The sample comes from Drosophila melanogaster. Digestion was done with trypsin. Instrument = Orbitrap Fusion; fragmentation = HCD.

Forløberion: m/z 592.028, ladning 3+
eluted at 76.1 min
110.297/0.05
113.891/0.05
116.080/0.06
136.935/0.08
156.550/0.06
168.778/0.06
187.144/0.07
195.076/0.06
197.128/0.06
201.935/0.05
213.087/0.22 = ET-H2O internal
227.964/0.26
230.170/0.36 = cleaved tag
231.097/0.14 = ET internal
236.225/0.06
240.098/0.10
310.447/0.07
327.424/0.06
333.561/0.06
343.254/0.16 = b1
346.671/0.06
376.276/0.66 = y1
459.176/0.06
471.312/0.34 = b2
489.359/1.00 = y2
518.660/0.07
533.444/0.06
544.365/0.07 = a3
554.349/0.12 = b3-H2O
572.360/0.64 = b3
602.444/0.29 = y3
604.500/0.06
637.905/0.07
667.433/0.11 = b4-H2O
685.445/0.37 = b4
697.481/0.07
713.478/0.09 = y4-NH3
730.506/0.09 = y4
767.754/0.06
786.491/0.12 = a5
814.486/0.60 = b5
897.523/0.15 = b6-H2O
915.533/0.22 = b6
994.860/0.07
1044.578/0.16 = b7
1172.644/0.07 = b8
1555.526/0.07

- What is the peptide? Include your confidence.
  [TMT6plex]-LQTLETEQLLK[TMT6plex], probability 99%

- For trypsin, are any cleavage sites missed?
  None were missed.

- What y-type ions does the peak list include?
  y1, y2, y3 and y4.

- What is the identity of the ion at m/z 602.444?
  At m/z 602.444: y3, corresponding to the last 3 residues (LLK), charge 1+.

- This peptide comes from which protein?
  Titin (sls, Q9I7U4), residues 4268 to 4278 (not unique: other genes encoding it, 1).